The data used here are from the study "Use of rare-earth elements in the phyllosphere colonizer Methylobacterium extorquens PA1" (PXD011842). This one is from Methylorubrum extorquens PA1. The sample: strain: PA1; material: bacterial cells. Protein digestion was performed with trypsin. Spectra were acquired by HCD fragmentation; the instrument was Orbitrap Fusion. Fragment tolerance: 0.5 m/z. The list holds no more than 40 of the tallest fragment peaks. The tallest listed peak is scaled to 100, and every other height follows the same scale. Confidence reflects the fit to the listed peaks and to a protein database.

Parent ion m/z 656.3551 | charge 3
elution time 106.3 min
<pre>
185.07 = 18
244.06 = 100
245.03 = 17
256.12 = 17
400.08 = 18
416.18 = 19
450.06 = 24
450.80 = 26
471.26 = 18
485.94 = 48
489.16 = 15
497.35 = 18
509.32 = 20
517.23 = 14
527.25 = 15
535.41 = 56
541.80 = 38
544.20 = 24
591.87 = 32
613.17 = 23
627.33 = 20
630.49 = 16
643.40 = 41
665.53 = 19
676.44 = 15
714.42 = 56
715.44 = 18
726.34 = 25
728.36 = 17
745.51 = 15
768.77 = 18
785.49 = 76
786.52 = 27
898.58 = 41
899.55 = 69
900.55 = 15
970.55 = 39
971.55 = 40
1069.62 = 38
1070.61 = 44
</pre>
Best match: (+43.01)-KLGEEAVEAVIAAVQGDPK
Estimated confidence: 70%
Other contenders: anything else (confidence 30%)
Fragment ions:
| m/z | ion |
|---|---|
| 244.06 | y2 |
| 785.49 | y8 |
| 899.55 | b8 |
| 714.42 | y7 |
| 485.94 | b9++ |
| 898.58 | y9 or y18++ |
| 643.40 | y6 |
| 970.55 | b9 |
| 1069.62 | b10 |
| 591.87 | b11++ |
| 786.52 | y8 isotope |
| 544.20 | y5 |
| 450.06 | y9++ |
| 627.33 | b12++ |
| 416.18 | y4 |
| 471.26 | b4 |
| 715.44 | y7 isotope |
| 900.55 | b8 isotope |